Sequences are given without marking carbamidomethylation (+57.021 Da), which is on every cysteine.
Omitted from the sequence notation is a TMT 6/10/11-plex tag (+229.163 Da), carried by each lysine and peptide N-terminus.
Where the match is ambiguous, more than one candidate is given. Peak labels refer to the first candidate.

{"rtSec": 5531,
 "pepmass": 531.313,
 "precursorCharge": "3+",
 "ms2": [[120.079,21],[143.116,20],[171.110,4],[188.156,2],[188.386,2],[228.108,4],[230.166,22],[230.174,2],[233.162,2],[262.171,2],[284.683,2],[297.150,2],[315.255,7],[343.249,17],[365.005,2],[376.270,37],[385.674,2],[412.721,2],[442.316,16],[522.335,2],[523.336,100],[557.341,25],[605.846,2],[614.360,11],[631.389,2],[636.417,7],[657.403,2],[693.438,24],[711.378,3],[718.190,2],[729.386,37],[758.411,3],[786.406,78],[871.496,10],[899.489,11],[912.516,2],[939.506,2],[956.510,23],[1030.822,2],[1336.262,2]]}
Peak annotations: {"376.270": "y1", "523.336": "y2", "262.171": "y2++", "636.417": "y3", "693.438": "y4", "343.249": "b1", "442.316": "b2", "557.341": "b3", "614.360": "b4", "729.386": "b5", "786.406": "b6", "899.489": "b7", "956.510": "b8", "711.378": "b5-H2O", "315.255": "a1", "758.411": "a6", "871.496": "a7", "143.116": "internal-GL-CO", "171.110": "internal-GL", "120.079": "immonium F", "230.166": "intact tag"}
Top candidate: IVDGDGLGIFK
Chance of being right: 99%
Modifications: only the fixed ones
Calculated mass: 1590.9387 Da
Share of listed intensity explained: 93%
Bonds covered: 10 of 10
Protein: Cadherin-7 (Cdh7, Q8BM92)
Protein's organism: Mus musculus
Observed mass: 1590.917 Da
Stretches of unproven order: none

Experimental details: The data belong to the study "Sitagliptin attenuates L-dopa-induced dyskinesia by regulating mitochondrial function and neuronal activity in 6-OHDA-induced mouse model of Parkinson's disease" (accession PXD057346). The sample was prepared from Mus musculus. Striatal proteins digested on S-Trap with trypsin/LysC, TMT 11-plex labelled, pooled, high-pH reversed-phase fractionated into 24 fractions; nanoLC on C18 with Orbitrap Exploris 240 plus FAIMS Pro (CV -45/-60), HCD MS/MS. Recorded for this sample: run type: fraction series; material: striatum; mixed conditions: vehicle + L-dopa and sitagliptin + L-dopa; fraction: fraction 09. The sample was digested using trypsin. Mass spectrometer: Orbitrap Exploris 240. Fragmentation method: HCD.